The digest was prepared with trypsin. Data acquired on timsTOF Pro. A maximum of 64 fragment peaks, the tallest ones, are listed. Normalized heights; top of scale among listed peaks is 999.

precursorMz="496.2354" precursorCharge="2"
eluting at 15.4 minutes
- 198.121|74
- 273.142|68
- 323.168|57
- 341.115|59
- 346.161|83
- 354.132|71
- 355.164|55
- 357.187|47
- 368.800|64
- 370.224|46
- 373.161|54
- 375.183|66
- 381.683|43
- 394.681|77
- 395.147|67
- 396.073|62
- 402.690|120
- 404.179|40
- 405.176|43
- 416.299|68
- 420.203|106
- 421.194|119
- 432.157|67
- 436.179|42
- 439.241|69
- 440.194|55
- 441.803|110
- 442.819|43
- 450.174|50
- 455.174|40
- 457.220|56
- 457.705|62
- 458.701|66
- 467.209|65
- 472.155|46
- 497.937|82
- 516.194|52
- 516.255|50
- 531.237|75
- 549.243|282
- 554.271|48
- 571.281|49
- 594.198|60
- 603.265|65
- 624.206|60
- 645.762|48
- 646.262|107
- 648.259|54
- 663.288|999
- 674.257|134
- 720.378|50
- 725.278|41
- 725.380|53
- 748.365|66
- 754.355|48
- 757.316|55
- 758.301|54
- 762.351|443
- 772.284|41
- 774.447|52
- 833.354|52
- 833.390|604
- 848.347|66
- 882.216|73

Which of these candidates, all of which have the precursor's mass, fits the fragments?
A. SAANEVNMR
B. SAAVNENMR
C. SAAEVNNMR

B (SAAVNENMR).

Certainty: 99%
Peak identities: 373.161 y6-NH3++, 381.683 y6++, 420.203 y3, 531.237 y4-H2O, 549.243 y4, 646.262 y5-NH3, 663.288 y5, 762.351 y6, 833.390 y7